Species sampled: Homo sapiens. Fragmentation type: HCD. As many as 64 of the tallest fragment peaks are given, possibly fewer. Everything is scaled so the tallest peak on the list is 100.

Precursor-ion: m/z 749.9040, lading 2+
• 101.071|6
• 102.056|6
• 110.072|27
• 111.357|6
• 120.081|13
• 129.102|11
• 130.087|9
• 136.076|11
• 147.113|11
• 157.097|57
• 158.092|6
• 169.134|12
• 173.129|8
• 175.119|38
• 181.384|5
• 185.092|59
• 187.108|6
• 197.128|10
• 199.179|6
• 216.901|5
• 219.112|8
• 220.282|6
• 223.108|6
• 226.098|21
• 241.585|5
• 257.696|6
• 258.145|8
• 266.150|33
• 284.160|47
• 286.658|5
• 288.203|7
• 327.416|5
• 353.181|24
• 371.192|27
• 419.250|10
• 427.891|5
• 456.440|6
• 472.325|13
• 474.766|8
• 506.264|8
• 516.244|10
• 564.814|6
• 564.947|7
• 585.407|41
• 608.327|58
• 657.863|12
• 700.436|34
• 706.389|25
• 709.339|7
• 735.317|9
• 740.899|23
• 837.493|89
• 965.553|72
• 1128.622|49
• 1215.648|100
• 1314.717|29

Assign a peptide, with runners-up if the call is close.
SPVSYQHDLALLR (almost certain, 99%)

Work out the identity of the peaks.
1215.65 -> y10; 837.49 -> y7; 965.55 -> y8; 185.09 -> b2; 608.33 -> y10 2+; 157.10 -> a2; 1128.62 -> y9; 284.16 -> b3; 585.41 -> y5; 175.12 -> y1; 700.44 -> y6; 266.15 -> b3-H2O; 1314.72 -> y11; 371.19 -> b4; 110.07 -> Imm-H; 706.39 -> y12 2+; 353.18 -> b4-H2O; 740.90 -> parent-H2O 2+; 472.33 -> y4; 657.86 -> y11 2+; 169.13 -> internal-PV-CO; 136.08 -> Imm-Y; 197.13 -> internal-PV; 419.25 -> y7 2+; 516.24 -> b5-H2O; 474.77 -> y8-NH3 2+; 288.20 -> y2; 564.81 -> y9 2+; 101.07 -> Imm-Q; 187.11 -> internal-VS; 158.09 -> y1-NH3

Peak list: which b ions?
b2, b3 and b4.

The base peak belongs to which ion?
You are looking at y10 at m/z 1215.648, which corresponds to the last 10 residues (SYQHDLALLR), charge 1+.

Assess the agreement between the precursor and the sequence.
The mass error is -0.4 ppm, as the calculated m/z is 749.9043.